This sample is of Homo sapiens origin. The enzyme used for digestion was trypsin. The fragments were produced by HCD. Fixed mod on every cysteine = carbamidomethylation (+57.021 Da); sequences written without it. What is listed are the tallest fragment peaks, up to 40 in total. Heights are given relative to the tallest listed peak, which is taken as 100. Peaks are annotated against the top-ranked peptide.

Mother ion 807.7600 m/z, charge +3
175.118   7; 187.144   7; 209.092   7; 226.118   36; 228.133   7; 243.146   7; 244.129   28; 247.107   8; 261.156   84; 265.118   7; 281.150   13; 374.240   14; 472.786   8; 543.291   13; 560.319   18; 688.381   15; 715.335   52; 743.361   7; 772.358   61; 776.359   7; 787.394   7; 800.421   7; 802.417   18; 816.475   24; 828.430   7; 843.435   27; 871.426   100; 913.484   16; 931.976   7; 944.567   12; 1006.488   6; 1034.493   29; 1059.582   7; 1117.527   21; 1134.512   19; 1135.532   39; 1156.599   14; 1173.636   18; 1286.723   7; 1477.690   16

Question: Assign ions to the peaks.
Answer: y2 +NK = 261.156, y3 +I = 374.240, y4 +W = 560.319, y5 +Q = 688.381, y6 +K = 816.475, y7 +K = 944.567, y7^2 = 472.786, y8 +D = 1059.582, y9 +N = 1173.636, y10 +L = 1286.723, b4 = 543.291, b6 +GD = 715.335, b7 +G = 772.358, b8 +V = 871.426, b9 +Y = 1034.493, b10 +T = 1135.532, b13 +LND = 1477.690, y2-H2O = 243.146, y2-NH3 = 244.129, y9-NH3 = 1156.599, b10-H2O = 1117.527, a8 = 843.435, a9 = 1006.488, internal-LN = 228.133, internal-YT-H2O = 247.107, internal-YT = 265.118

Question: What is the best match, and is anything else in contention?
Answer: (+43.01)-LRTEGDGVYTLNDKKQWINK
Estimated confidence: 90%